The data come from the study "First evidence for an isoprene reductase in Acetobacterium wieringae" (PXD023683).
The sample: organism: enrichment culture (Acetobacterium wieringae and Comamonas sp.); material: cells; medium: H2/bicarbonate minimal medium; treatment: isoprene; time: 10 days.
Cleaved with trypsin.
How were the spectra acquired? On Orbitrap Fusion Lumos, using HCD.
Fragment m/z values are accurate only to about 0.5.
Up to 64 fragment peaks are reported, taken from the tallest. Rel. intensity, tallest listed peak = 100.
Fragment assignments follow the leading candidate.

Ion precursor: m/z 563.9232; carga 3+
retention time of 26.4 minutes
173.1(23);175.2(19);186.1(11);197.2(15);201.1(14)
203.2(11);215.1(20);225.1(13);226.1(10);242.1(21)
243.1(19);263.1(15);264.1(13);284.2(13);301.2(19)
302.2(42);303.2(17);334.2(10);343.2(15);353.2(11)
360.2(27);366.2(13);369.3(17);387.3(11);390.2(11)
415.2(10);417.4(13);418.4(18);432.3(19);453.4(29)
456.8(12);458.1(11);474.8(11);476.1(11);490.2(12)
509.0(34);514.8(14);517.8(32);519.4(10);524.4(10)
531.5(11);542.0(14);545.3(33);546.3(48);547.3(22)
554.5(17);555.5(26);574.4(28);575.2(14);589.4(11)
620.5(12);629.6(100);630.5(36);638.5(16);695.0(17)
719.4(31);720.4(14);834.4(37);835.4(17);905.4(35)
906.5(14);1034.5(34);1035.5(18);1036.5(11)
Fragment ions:
| m/z | ion |
|---|---|
| 173.1 | b2 |
| 175.2 | y1 |
| 302.2 | b3 |
| 303.2 | y2 |
| 360.2 | y6++ |
| 387.3 | a4 |
| 415.2 | b4 |
| 432.3 | y3 |
| 453.4 | y8++ |
| 514.8 | b10++ |
| 517.8 | y9++ |
| 545.3 | y14+++ |
| 574.4 | y10++ |
| 629.6 | b12++ |
| 638.5 | y11++ |
| 719.4 | y6 |
| 720.4 | y6 isotope |
| 834.4 | y7 |
| 835.4 | y7 isotope |
| 905.4 | y8 |
| 906.5 | y8 isotope |
| 1034.5 | y9 |
| 1035.5 | y9 isotope |
Best match: GDEIQIEAN(deam)GDDEKR
Match confidence: 98%
Mods: deamidation on N9; Calculated monoisotopic mass: 1688.7489 Da; Explained intensity: 49%; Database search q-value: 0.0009; Measured neutral mass: 1688.748 Da; Order not fixed by the main ion series: none